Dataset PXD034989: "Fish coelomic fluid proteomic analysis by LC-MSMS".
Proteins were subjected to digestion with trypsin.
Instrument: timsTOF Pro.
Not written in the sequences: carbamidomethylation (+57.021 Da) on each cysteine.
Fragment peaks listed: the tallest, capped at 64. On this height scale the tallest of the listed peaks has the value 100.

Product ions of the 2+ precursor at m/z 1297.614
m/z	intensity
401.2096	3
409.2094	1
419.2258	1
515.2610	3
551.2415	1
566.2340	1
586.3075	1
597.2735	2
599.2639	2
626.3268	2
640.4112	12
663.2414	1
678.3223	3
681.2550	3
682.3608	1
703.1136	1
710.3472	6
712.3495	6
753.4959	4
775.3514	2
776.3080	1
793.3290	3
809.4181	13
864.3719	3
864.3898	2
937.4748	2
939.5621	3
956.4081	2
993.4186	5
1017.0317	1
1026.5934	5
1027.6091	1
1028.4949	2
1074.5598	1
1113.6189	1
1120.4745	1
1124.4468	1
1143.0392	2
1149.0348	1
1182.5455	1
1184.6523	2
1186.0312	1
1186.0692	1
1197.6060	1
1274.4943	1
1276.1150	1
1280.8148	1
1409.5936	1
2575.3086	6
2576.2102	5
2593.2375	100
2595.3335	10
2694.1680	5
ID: (pyro)-QISPMGLVQPAAAEVYDYYNPER
Confidence: high, 90%
Modified residues: cyclisation to pyroglutamate on the N-terminus; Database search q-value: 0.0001; Neutral mass: 2593.213 Da; Order taken from the database: Q1-P4, M5-G6, P10-Y16, D17-Y18, P21-R23
Fragment assignments:
  401.2096 y3
  409.2094 b4
  515.2610 y4
  597.2735 b6
  678.3223 y5
  682.3608 a7
  710.3472 b7
  809.4181 b8
  937.4748 b9
  956.4081 y7